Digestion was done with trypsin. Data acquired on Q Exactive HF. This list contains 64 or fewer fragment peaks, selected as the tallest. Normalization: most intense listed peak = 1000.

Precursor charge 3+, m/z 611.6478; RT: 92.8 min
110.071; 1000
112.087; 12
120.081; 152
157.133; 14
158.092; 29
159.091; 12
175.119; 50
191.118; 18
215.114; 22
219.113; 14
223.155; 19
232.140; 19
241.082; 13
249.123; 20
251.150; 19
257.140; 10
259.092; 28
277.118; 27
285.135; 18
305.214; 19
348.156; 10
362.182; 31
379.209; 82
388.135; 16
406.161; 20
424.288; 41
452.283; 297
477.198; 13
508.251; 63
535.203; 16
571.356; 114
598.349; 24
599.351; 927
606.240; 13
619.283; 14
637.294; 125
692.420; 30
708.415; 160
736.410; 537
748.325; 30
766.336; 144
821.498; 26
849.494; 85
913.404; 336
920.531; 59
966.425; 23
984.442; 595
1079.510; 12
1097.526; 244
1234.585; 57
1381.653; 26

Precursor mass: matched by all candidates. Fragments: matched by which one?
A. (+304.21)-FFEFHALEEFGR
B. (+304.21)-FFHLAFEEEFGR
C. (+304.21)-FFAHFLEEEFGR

The answer is B.

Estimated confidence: 99%
Peak assignments:
- 110.071: Imm-H
- 112.087: Imm-R-NH3
- 120.081: Imm-F
- 158.092: y1-NH3
- 175.119: y1
- 191.118: internal AF-CO
- 215.114: y2-NH3
- 219.113: internal AF
- 223.155: internal HL-CO
- 232.140: y2
- 241.082: internal EE-H2O
- 249.123: internal FE-CO
- 251.150: internal HL
- 257.140: internal FH-CO
- 259.092: internal EE
- 277.118: internal FE
- 285.135: internal FH
- 305.214: cleaved tag
- 348.156: internal AFE
- 362.182: y3-NH3
- 379.209: y3
- 388.135: internal EEE
- 406.161: internal FEE
- 424.288: a1
- 452.283: b1
- 477.198: internal AFEE
- 508.251: y4
- 535.203: internal FEEE
- 571.356: a2
- 599.351: b2
- 619.283: y5-H2O
- 637.294: y5
- 708.415: a3
- 736.410: b3
- 748.325: y6-H2O
- 766.336: y6
- 821.498: a4
- 849.494: b4
- 913.404: y7
- 920.531: b5
- 966.425: y8-H2O
- 984.442: y8
- 1079.510: y9-H2O
- 1097.526: y9
- 1234.585: y10
- 1381.653: y11